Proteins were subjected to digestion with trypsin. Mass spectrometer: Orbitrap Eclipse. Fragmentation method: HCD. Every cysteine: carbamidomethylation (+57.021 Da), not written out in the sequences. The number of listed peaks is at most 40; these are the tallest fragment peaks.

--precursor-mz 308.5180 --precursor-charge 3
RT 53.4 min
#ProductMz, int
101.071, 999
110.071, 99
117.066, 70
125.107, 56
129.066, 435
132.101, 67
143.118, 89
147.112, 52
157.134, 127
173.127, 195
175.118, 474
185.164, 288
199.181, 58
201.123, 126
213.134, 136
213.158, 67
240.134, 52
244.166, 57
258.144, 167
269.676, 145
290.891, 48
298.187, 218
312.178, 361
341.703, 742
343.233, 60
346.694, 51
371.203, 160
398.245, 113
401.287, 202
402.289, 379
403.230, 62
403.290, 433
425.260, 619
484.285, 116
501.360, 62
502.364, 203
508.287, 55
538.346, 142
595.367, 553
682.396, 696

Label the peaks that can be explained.
175.118 = y1, 312.178 = y2, 425.260 = y3, 213.134 = y3++, 538.346 = y4, 269.676 = y4++, 595.367 = y5, 298.187 = y5++, 682.396 = y6, 341.703 = y6++, 398.245 = y7++, 129.066 = b2, 101.071 = a2, 173.127 = internal-LS-CO, 201.123 = internal-LS, 240.134 = internal-LSG-H2O, 258.144 = internal-LSG, 110.071 = immonium H

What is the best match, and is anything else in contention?
GALSGLLHR
Match probability: 99%

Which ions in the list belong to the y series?
y1, y2, y3, y4, y5, y6 and y7.

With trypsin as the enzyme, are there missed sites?
Missed cleavages: none.

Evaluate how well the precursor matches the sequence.
The expected m/z is 308.5189, making the error -2.9 ppm.